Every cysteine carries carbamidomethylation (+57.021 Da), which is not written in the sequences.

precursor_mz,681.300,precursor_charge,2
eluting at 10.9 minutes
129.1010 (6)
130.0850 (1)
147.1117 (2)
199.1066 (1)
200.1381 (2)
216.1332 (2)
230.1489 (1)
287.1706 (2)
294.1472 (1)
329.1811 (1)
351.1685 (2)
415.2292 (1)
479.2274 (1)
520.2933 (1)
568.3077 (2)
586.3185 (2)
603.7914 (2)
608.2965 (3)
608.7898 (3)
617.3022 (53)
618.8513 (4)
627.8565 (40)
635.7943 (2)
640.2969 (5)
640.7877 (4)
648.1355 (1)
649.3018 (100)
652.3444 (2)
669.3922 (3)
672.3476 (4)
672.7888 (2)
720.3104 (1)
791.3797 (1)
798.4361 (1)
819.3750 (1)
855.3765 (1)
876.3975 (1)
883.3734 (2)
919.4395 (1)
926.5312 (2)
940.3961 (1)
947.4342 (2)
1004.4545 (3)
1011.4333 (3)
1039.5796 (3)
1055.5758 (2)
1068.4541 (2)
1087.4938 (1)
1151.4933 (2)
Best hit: RM(+15.99)GQGSSYGAGM(+15.99)K (90%)
Calculated mass: 1360.5864 Da
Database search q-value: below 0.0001
Observed mass: 1360.585 Da
Matched peaks: 129.1010 y1-H2O, 130.0850 y1-NH3, 147.1117 y1, 230.1489 y2-CH4SO, 287.1706 y3-CH4SO, 294.1472 y2, 351.1685 y3, 415.2292 y5-CH4SO, 479.2274 y5, 649.3018 precursor-CH4SO^2, 672.7888 precursor-NH3^2, 720.3104 b7, 819.3750 b8-CH4SO, 855.3765 a8, 876.3975 b9-CH4SO, 883.3734 b8, 940.3961 b9, 947.4342 b10-CH4SO, 1004.4545 b11-CH4SO, 1011.4333 b10, 1068.4541 b11, 1151.4933 b12-CH4SO

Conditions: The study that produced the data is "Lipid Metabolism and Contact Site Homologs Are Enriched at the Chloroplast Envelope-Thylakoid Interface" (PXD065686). Sample: Lathyrus oleraceus. Sample details: material: chloroplast membrane fraction; extract: sucrose gradient membrane fraction, in-gel tryptic digest. Digested with trypsin. Run on Orbitrap Eclipse.